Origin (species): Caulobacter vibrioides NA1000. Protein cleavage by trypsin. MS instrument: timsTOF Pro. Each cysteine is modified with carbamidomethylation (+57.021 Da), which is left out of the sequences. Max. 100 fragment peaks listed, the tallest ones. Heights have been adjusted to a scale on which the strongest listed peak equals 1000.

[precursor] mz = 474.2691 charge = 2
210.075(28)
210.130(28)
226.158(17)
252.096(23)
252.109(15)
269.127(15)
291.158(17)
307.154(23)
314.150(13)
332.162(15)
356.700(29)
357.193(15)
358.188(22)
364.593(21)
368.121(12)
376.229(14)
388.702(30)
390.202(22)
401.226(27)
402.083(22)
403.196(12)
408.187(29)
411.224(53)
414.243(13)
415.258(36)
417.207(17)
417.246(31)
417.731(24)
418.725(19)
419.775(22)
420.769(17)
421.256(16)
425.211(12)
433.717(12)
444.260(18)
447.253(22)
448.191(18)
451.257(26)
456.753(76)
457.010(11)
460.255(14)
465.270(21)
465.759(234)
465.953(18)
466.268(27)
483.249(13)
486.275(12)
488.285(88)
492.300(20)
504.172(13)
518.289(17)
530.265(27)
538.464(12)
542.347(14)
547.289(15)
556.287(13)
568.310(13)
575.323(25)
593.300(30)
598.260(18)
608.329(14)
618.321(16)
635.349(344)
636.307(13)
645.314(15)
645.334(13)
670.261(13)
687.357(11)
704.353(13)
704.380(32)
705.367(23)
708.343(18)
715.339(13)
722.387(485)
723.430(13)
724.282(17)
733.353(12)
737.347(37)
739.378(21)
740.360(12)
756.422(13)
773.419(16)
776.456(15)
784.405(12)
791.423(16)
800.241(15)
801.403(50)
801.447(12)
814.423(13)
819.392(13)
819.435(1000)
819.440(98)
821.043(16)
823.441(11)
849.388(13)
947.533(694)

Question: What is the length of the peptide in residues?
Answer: It has 8 residues.

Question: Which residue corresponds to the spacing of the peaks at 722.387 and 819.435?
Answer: The match is proline (P): gap 97.048, residue mass 97.053.

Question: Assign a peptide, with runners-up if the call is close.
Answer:
#1 KPSFAIER (99%)

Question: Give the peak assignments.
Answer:
417.246  y3
488.285  y4
635.349  y5
722.387  y6
819.435  y7
226.158  b2
460.255  b4
773.419  b7
618.321  y5-NH3
704.380  y6-H2O
465.270  p-H2O(2+)
465.759  p-NH3(2+)
947.533  p
314.150  PSF-H2O internal
332.162  PSF internal
403.196  PSFA internal

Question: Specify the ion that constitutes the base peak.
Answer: What appears at m/z 819.435 is y7, namely the last 7 residues (PSFAIER), charge 1+.

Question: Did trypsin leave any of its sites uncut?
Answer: Zero.

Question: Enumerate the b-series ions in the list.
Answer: b2, b4 and b7.